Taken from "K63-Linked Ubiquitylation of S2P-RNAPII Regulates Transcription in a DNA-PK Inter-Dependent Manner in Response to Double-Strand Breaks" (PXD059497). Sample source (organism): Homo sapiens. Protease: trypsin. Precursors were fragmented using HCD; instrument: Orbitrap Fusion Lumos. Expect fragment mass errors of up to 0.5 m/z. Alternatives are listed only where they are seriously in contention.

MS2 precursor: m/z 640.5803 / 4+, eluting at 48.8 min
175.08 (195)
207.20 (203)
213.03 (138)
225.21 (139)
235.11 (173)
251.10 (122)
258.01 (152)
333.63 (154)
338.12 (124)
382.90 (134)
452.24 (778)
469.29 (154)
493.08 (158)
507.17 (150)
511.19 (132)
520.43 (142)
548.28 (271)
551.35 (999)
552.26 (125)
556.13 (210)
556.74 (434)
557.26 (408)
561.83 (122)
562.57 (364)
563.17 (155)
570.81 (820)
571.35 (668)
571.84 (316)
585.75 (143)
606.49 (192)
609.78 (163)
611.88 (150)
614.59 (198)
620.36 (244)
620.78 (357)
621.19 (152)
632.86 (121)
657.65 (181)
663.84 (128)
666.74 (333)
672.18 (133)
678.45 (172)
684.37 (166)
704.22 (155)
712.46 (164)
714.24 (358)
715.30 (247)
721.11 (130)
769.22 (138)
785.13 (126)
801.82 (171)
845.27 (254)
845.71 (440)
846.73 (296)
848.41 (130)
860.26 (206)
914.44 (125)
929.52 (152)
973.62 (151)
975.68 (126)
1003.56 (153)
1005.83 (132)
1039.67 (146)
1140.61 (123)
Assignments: y1 = 175.08 | y2 = 338.12 | y3 = 452.24 | y4 = 551.35 | y4 isotope = 552.26 | b9++ = 570.81 | b10++ = 620.78 | y5 = 714.24 | b13-H2O++ = 785.13 | y14++ = 860.26 | y8 = 973.62 | b8 = 1003.56 | b9 = 1140.61
Peptide: KALERELYHVISFDGSYVNYR
Certainty: 99%
Modifications: none | Chemical formula: C117H175N31O34 | Calculated mass: 2558.2918 Da | Error: +0.1 ppm | Matched intensity: 31% | Bond coverage: 10 of 20 | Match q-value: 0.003 | Protein match: DNA-directed RNA polymerase II subunit RPB1 (POLR2A, P24928) | Location: 1376-1396 | Taxon: Homo sapiens | Neutral mass: 2558.292 Da | Order taken from the database: K1-L7, I11-F13, D14-S16